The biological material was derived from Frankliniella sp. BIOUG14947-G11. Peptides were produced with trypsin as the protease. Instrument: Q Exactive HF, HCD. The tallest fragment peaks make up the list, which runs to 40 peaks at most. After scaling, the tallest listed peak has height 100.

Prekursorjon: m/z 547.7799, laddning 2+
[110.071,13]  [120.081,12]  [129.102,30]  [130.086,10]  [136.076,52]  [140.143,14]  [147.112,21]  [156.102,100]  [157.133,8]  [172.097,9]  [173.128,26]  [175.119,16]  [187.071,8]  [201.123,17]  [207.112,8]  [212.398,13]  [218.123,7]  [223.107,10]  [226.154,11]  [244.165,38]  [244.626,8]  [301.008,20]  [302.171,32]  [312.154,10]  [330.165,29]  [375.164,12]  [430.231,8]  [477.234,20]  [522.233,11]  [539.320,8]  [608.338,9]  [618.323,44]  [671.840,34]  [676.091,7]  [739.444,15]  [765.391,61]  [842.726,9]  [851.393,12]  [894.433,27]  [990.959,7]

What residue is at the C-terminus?
K (lysine).

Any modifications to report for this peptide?
Yes, the peptide is modified: lactylation on K1.

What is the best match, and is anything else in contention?
K(+72.02)EFPNYPK
Estimated confidence: fairly high, 90%

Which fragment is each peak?
147.112 y1
244.165 y2
618.323 y5
765.391 y6
894.433 y7
330.165 b2
477.234 b3
851.393 b6
129.102 y1-H2O
130.086 y1-NH3
226.154 y2-H2O
312.154 b2-H2O
173.128 a1
302.171 a2
375.164 PNY internal
522.233 FPNY internal
120.081 Imm-F
136.076 Imm-Y